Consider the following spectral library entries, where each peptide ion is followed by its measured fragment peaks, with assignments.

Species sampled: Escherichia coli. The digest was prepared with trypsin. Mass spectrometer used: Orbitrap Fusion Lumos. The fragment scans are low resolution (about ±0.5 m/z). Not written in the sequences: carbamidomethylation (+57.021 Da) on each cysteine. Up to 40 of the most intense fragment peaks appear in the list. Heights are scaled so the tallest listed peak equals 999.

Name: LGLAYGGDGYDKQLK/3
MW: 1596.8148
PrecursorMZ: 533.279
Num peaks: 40
136.2 507 imm(Y)
137.1 82
143.1 219 a(2)
147.1 175 y(1)
149.0 322
157.1 107
167.1 105
171.1 296 b(2)
173.1 82
175.1 240
185.1 89
207.1 225
221.1 999
222.1 102
225.1 502
226.1 82
227.1 111
230.1 93
235.1 125
239.1 334
242.2 154 y(2)-H2O
244.2 90
246.1 97
260.2 150 y(2)
281.1 249
284.2 92 b(3)
295.2 133
299.1 210
328.2 104
331.2 87
355.1 82 b(4) or y(10)-H2O(3+)
415.2 87
489.2 172
515.3 116
516.2 222 y(4)
540.8 119 y(10)(2+)
622.4 90 y(11)(2+)
631.4 89 y(5)
851.5 99 y(7)
1080.5 313 y(10)
Posterior probability: 0.99

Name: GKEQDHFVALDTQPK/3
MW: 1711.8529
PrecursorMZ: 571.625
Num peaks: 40
147.1 458 y(1)
157.1 211
175.1 537
185.1 231
186.1 285 b(2)
187.1 196
213.2 208
226.2 344 y(2)-H2O
229.1 227
240.1 215
244.2 999 y(2)
245.1 224
246.2 252
272.2 227
284.2 274
300.2 235
327.2 200
328.2 347
334.2 258
348.2 224 b(6)(2+)
355.2 228 y(3)-NH3
360.2 194
383.2 206
397.2 248
399.2 244
401.2 254
440.1 248
457.2 206
473.3 250 y(4)
482.2 208
529.3 482
554.2 224
555.2 222
559.2 223
642.4 197
695.3 448 b(6)
696.3 225 b(6) isotope
772.3 199 y(7)
815.4 368
871.5 254 y(8)
Posterior probability: 0.99

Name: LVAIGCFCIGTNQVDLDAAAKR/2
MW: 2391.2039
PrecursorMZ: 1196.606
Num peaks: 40
157.1 129 y(1)-H2O
175.2 410 y(1)
185.1 547 a(2)
200.1 129
213.2 780 b(2)
214.1 124
218.1 190
226.1 130
271.1 174
280.2 192
284.1 657 b(3)
286.1 169 y(2)-NH3
299.1 231
303.2 173 y(2)
308.1 240
325.2 319
331.2 179
341.1 177
365.1 201
370.1 207
374.3 154 y(3)
402.2 125
410.2 146
434.2 130
468.1 135
497.2 147
516.3 999 y(5)
517.2 174 y(5) isotope
525.2 204
631.3 167 y(6)
744.4 709 y(7)
859.3 178 y(8)
1200.5 156 y(11)
1301.6 135 y(12)
1341.6 125 y(13)-NH3
1358.6 550 y(13)
1359.6 519 y(13) isotope
1471.7 274 y(14)
1472.8 159 y(14) isotope
1632.7 135
Posterior probability: 0.99